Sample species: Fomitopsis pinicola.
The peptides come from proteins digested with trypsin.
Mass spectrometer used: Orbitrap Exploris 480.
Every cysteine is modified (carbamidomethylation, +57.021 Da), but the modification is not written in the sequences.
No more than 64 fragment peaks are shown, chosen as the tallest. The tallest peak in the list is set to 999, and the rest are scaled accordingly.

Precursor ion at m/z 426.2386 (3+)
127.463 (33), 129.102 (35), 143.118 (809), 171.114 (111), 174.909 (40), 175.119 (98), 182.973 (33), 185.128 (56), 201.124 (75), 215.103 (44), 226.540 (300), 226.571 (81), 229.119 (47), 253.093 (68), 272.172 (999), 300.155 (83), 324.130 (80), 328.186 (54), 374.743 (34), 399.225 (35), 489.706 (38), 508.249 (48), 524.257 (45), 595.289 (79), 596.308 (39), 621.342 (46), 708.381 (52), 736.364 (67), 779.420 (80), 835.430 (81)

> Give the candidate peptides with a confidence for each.
GIVDLALAHDPR [99%]

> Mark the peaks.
{"175.119": "y1+", "272.172": "y2+", "524.257": "y4+", "595.289": "y5+", "708.381": "y6+", "779.420": "y7+", "171.114": "b2+", "143.118": "a2+", "185.128": "LA internal", "201.124": "DL-CO internal", "215.103": "VD internal", "229.119": "DL internal", "253.093": "HD internal", "300.155": "DLA internal", "324.130": "AHD internal", "328.186": "IVD internal", "399.225": "VDLA internal"}

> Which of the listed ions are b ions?
b2.

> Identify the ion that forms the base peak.
The ion y2+ accounts for m/z 272.172: the last 2 residues (PR), charge 1+.

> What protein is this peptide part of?
J domain-containing protein (FOMPIDRAFT_1033464, S8F5H5, Fomitopsis schrenkii), residues 294 to 305.

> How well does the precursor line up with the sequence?
That is an error of +0.3 ppm, since the calculated m/z is 426.2385.